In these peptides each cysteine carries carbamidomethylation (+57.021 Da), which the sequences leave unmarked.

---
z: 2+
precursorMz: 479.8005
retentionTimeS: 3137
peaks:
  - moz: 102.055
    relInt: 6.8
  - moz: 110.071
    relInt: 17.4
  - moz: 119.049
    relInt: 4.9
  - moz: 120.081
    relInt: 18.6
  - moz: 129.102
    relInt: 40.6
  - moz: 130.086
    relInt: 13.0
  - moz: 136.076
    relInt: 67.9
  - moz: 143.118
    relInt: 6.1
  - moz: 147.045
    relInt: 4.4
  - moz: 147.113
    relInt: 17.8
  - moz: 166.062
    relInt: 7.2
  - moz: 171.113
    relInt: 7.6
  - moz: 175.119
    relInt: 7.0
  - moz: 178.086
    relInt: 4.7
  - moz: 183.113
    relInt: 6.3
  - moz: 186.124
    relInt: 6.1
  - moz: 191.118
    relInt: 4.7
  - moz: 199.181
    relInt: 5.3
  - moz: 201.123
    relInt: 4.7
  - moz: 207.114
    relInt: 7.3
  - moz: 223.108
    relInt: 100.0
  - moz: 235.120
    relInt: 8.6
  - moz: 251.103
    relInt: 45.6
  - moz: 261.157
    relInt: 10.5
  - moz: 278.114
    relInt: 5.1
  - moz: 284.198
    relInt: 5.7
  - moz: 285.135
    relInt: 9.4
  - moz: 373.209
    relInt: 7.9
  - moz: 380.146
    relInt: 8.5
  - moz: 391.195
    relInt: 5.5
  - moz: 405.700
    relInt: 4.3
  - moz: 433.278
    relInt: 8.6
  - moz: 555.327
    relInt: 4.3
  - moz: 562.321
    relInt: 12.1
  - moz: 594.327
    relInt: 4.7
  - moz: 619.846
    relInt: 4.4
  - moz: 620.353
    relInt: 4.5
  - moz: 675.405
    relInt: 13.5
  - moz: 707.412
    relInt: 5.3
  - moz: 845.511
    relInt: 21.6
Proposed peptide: LGLIETGKK
Confidence in the match: near certain
Molecular formula: C43H79N11O13
Monoisotopic mass: 957.5859 Da
Share of listed intensity explained: 28%
Backbone bonds with an ion: 6 of 8
Observed mass: 957.586 Da
Order taken from the database: T6-K8
Peak annotations: y1-H2O 129.102, y8 845.511, y1 147.113, y6 675.405, y1-NH3 130.086, y5 562.321, y4 433.278, b2 171.113, imm E 102.055, a2 143.118, b3 284.198

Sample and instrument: Organism: Bombyx mori. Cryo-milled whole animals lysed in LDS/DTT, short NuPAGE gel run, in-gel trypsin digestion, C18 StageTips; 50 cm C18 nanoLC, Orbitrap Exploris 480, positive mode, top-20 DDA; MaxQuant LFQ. Recorded for this sample: material: whole animal; time: pupa, day 3 post-pupation; stage: pupa. The enzyme used for digestion was trypsin. Recorded with HCD fragmentation (instrument: Orbitrap Exploris 480).